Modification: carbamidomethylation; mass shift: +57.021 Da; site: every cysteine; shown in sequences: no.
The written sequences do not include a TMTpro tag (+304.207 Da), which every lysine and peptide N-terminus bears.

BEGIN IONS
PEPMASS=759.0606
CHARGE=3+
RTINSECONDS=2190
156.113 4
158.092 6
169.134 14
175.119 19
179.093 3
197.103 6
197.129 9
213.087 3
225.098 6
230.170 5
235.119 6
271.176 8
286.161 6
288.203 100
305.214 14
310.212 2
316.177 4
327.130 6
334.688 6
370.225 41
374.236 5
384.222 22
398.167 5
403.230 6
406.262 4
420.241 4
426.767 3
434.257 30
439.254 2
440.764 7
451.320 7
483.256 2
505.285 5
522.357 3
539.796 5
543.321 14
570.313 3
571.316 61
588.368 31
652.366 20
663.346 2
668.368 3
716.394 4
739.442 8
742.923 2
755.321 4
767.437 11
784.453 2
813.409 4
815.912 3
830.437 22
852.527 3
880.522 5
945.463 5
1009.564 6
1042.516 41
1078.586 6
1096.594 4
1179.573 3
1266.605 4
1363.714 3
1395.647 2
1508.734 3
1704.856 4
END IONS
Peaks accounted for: [(175.119, "y1"), (288.203, "y2"), (403.230, "y3"), (716.394, "y6"), (830.437, "y7"), (945.463, "y8"), (1042.516, "y9"), (1179.573, "y10"), (1266.605, "y11"), (1395.647, "y12"), (1508.734, "y13"), (1704.856, "y15"), (434.257, "b1"), (571.316, "b2"), (286.161, "b2 2+"), (668.368, "b3"), (334.688, "b3 2+"), (767.437, "b4"), (384.222, "b4 2+"), (880.522, "b5"), (440.764, "b5 2+"), (1009.564, "b6"), (505.285, "b6 2+"), (1096.594, "b7"), (815.912, "b12 2+"), (158.092, "y1-NH3"), (271.176, "y2-NH3"), (813.409, "y7-NH3"), (1078.586, "b7-H2O"), (539.796, "b7-H2O 2+"), (406.262, "a1"), (543.321, "a2"), (739.442, "a4"), (852.527, "a5"), (169.134, "internal PV-CO"), (197.103, "internal SH-CO"), (197.129, "internal PV"), (213.087, "internal PD"), (225.098, "internal SH"), (235.119, "internal HP"), (310.212, "internal PVI"), (327.130, "internal PDN"), (398.167, "internal PDNA"), (439.254, "internal PVIE"), (663.346, "internal PVIESH"), (305.214, "tag ion")]
Leading candidate: EHPVIESHPDNALEDLR (almost certain)
Molecular formula: C92[13C]7H156N26[15N]2O33 | Theoretical neutral mass: 2274.1565 Da | Explained intensity: 78% | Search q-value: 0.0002 | Measured neutral mass: 2274.160 Da

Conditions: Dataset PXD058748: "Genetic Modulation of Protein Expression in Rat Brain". The sample was obtained from Rattus norvegicus. Recorded for this sample: material: whole brain. The protease here was trypsin. Instrument: Orbitrap Fusion, HCD.